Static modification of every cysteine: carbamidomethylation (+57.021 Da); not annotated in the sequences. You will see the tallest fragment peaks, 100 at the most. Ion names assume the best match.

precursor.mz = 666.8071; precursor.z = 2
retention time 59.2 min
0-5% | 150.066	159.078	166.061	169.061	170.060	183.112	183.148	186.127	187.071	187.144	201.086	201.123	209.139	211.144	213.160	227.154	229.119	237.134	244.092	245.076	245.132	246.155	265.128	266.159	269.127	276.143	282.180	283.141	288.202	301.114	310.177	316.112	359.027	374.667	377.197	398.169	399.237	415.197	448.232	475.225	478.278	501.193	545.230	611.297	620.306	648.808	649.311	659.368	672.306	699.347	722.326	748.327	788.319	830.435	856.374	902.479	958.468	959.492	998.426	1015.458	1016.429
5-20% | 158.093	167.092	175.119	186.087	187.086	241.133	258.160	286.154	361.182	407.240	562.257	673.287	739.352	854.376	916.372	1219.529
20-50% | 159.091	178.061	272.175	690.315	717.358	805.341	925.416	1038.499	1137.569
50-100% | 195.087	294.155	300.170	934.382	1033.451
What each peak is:
- 175.119: y1 +R
- 361.182: y3 +GE
- 475.225: y4 +N
- 562.257: y5 +S
- 690.315: y6 +Q
- 805.341: y7 +D
- 934.382: y8 +E
- 1033.451: y9 +V
- 1219.529: y10 +W
- 300.170: b2 +IW
- 399.237: b3 +V
- 158.093: y1-NH3
- 286.154: y2-H2O
- 545.230: y5-NH3
- 672.306: y6-H2O
- 673.287: y6-NH3
- 788.319: y7-NH3
- 916.372: y8-H2O
- 1016.429: y9-NH3
- 272.175: a2
- 159.078: internal GE-CO
- 169.061: internal GE-H2O
- 187.071: internal GE
- 201.123: internal VE-CO
- 229.119: internal VE
- 244.092: internal DQ
- 245.076: internal ED
- 301.114: internal NGE
- 415.197: internal WVE
- 159.091: imm W
Interpretation: IWVEDQSNGER (highly likely)
Modified residues: none
Calculated monoisotopic mass: 1331.6106 Da
Precursor mass error: -8.2 ppm
Matched intensity: 51%
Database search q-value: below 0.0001
Protein match: Iron-sulfur-binding protein, RdxA/RdxB/FixG family (SPO3522, Q5LMP1)
Precursor neutral mass: 1331.600 Da
Probable co-eluting peptide: GHVLADQYAMAR [z=2] - b2 195.087, y2 246.155, b3 294.155, y3 377.197, b4 407.240, y4 448.232, b5 478.278, y5 611.297, y6 739.352, y7 854.376, y8 925.416, y9 1038.499, y10 1137.569

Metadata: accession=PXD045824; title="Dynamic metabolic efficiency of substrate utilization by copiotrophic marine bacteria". Species in the dataset: Alteromonas macleodii and Ruegeria pomeroyi DSS-3. Sample details: strain: DSS-3; material: cells; medium: acetate. Proteolytic enzyme: trypsin. MS instrument: Orbitrap Fusion.